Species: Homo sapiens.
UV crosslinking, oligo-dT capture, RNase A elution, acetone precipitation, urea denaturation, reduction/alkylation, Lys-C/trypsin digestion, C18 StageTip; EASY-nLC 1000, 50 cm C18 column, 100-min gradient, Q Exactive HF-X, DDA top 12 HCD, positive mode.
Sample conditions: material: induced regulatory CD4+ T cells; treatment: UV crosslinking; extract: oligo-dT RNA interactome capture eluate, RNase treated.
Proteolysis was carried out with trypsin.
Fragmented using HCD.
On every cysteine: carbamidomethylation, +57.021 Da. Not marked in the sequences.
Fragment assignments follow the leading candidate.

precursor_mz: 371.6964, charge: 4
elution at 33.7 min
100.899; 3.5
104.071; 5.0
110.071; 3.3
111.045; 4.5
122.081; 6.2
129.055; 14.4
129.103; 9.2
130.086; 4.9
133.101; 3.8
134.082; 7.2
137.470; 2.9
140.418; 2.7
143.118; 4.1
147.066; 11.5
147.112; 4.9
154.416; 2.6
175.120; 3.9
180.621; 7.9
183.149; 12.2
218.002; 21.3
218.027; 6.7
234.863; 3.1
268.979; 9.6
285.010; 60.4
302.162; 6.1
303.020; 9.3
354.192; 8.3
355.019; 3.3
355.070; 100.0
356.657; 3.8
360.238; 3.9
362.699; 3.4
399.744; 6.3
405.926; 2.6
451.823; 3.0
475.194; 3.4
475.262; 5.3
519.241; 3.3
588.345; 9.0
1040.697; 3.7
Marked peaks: y1-H2O = 129.103 | y5 = 588.345 | y3(2+) = 180.621 | y7(2+) = 399.744 | y4 = 475.262 | y1-NH3 = 130.086 | y1 = 147.112 | y3 = 360.238 | b4 = 475.194
First choice: ACKDPNPIIDGRK
How sure: 0.90
Mods: only the fixed ones | Chemical formula: C62H106N20O20S | Calculated mass: 1482.7613 Da | Mass error: -3.2 ppm | Intensity explained: 14% | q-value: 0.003 | Residues the ladder does not order: A1-D4, P5-N6, P7-I8, G11-R12